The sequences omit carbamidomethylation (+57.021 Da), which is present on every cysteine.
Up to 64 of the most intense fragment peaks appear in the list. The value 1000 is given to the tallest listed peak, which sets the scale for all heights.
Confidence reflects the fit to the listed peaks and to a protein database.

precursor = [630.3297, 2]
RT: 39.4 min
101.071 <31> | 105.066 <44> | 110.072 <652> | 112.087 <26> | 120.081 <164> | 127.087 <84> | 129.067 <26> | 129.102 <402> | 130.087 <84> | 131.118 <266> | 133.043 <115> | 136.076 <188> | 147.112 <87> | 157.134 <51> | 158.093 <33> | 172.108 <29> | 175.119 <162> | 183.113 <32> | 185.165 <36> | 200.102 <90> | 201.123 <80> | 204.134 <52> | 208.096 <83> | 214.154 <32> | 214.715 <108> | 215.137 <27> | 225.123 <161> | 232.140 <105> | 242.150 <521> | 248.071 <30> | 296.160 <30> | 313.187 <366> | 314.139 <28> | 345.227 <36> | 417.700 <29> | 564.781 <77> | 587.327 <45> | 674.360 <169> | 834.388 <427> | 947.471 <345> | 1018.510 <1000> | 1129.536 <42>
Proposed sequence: IQALCSNQLGR - high, 99%
Formula: C51H90N18O17S | Share of listed intensity explained: 61% | Bonds covered: 8 of 10 | From protein: FAD-binding PCMH-type domain-containing protein (DPMN_056899, A0A9D4HU16) | Organism: Dreissena polymorpha | Precursor neutral mass: 1258.645 Da
What each peak is: 175.119 = y1, 232.140 = y2, 345.227 = y3, 587.327 = y5, 674.360 = y6, 834.388 = y7, 417.700 = y7²⁺, 947.471 = y8, 1018.510 = y9, 242.150 = b2, 313.187 = b3, 158.093 = y1-NH3, 1129.536 = y10-NH3, 564.781 = y10-H2O²⁺, 225.123 = b2-NH3, 296.160 = b3-NH3, 214.154 = a2, 172.108 = internal QA-CO, 200.102 = internal QA, 248.071 = internal CS, 101.071 = imm. Q, 112.087 = imm. R-NH3, 133.043 = imm. C(cam)

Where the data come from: The sample originates from Dreissena polymorpha. Enzyme used for proteolysis: trypsin. Recorded on Q Exactive HF.